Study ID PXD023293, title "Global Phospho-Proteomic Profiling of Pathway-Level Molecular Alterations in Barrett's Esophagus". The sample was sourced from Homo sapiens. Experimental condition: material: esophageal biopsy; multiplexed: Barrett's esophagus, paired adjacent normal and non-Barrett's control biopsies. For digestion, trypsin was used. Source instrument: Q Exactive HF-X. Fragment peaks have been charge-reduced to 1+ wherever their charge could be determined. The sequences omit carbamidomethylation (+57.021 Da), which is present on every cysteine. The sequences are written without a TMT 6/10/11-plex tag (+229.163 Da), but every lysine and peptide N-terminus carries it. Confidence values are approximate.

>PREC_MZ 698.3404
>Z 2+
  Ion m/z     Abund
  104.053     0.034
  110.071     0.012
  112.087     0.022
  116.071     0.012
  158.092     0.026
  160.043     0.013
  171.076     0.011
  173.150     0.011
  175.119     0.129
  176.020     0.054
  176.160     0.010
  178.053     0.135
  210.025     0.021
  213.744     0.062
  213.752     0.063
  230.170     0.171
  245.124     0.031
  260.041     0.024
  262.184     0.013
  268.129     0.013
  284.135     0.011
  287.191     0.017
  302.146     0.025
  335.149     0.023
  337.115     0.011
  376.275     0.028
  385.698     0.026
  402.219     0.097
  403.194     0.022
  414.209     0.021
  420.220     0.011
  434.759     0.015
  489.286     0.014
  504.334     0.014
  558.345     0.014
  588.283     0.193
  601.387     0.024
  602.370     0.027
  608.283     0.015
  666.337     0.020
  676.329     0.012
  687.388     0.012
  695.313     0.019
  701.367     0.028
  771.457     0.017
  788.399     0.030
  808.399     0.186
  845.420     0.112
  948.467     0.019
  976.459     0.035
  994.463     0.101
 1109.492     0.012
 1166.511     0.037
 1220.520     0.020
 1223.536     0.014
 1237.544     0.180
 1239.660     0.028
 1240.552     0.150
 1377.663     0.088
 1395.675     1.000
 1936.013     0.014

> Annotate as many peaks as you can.
ion	m/z
y1	175.119
y4	420.220
y6	608.283
y7	695.313
y8	808.399
y10	994.463
y11	1109.492
b1	287.191
b2	402.219
b4	588.283
b5	701.367
b6	788.399
b7	845.420
b8	976.459
y1-NH3	158.092
y2-NH3	245.124
y3-NH3	302.146
y4-NH3	403.194
a8	948.467
precursor	1395.675
immonium M	104.053
immonium R-NH3	112.087
whole tag	230.170

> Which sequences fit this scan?
GDADLSGMTGSR
ID confidence: 0.99

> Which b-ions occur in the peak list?
b1, b2, b4, b5, b6, b7 and b8.

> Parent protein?
Serpin B3 (SERPINB3, P29508), residues 310 to 321.

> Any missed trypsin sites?
There are none.

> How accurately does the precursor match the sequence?
The calculated value is m/z 698.3404, and the resulting error is 0.0 ppm.